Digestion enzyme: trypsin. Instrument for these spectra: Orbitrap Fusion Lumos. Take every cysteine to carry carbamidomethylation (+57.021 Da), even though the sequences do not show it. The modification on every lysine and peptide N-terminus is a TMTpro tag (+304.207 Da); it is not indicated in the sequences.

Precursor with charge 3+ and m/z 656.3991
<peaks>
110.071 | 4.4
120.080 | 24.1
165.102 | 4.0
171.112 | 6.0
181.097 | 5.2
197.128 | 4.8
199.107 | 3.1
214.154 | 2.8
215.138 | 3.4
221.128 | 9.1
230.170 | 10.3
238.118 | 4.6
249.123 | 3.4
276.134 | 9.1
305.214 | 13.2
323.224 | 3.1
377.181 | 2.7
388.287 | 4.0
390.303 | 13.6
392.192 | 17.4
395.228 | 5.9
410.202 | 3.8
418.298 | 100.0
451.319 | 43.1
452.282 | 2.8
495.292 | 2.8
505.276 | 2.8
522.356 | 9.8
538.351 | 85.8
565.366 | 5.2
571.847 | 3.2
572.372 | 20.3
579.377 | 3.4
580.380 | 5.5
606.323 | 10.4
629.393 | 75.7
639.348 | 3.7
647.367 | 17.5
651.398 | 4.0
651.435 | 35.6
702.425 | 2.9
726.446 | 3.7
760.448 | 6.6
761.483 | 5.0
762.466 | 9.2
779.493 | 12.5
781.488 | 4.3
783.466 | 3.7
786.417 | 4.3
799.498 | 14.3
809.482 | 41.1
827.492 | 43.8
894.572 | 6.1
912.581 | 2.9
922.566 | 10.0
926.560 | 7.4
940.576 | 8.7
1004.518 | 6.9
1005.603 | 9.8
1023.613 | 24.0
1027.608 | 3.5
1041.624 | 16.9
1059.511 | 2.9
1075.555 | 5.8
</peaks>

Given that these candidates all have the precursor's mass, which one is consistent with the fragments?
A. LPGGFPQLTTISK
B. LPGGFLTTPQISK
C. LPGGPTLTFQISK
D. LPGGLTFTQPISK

It's C: LPGGPTLTFQISK.

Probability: 99%
Assignments:
451.319: y1
538.351: y2
651.435: y3
779.493: y4
926.560: y5
1027.608: y6
418.298: b1
572.372: b3
629.393: b4
726.446: b5
827.492: b6
940.576: b7
1041.624: b8
761.483: y4-H2O
762.466: y4-NH3
809.482: b6-H2O
922.566: b7-H2O
1023.613: b8-H2O
390.303: a1
799.498: a6
912.581: a7
171.112: internal PT-CO
181.097: internal PT-H2O
197.128: internal TL-H2O
199.107: internal PT
215.138: internal TL
221.128: internal TF-CO
249.123: internal TF
276.134: internal FQ
377.181: internal TFQ
410.202: internal PGGPT
120.080: immonium F
305.214: intact tag